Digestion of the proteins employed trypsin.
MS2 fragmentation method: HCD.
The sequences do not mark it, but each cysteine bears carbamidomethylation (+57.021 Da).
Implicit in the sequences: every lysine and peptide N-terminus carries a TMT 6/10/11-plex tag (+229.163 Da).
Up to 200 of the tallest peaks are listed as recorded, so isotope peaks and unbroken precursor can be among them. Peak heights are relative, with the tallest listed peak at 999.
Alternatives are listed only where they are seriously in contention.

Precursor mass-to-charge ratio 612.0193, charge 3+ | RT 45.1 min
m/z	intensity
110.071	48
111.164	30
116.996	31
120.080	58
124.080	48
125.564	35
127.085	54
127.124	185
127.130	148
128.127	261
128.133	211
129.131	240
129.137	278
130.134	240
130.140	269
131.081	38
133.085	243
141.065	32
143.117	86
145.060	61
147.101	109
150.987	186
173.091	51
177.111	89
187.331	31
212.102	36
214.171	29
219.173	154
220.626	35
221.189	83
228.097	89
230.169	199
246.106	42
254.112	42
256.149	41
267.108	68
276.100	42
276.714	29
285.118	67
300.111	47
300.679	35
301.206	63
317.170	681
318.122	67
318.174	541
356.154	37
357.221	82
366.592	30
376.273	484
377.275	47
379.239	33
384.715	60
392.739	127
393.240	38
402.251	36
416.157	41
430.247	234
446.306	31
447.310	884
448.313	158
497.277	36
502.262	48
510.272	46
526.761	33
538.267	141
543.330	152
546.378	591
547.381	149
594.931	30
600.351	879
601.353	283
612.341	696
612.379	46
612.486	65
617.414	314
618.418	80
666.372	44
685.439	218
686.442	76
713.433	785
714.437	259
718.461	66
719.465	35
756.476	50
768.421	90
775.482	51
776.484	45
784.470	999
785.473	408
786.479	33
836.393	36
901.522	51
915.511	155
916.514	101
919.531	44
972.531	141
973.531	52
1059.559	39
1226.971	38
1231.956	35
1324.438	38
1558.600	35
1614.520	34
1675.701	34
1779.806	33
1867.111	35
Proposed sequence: AEIGIAMGSGTAVAK - 99%
Molecular formula: C74[13C]8H142N18[15N]2O24S | Cleavages seen: 14 of 14 | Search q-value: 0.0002 | Order not fixed by the main ion series: none
Peak labels: {"127.124": "reporter ion", "127.130": "reporter ion", "128.127": "reporter ion", "128.133": "reporter ion", "129.131": "reporter ion", "129.137": "reporter ion", "130.134": "reporter ion", "130.140": "reporter ion", "145.060": "internal GS", "173.091": "internal TA", "228.097": "internal SGT-H2O", "230.169": "cleaved tag", "246.106": "internal SGT", "276.100": "internal MGS", "301.206": "b1+", "376.273": "y1+", "377.275": "y1+ iso1", "379.239": "y6-H2O++", "402.251": "a2+", "430.247": "b2+", "447.310": "y2+", "448.313": "y2+ iso1", "543.330": "b3+", "546.378": "y3+", "547.381": "y3+ iso1", "600.351": "b4+", "601.353": "b4+ iso1", "617.414": "y4+", "618.418": "y4+ iso1", "685.439": "a5+", "686.442": "a5+ iso1", "713.433": "b5+", "714.437": "b5+ iso1", "718.461": "y5+", "719.465": "y5+ iso1", "756.476": "a6+", "775.482": "y6+", "776.484": "y6+ iso1", "784.470": "b6+", "785.473": "b6+ iso1", "786.479": "b6+ iso2", "901.522": "y8-H2O+", "915.511": "b7+", "916.514": "b7+ iso1", "919.531": "y8+", "972.531": "b8+", "973.531": "b8+ iso1", "1059.559": "b9+"}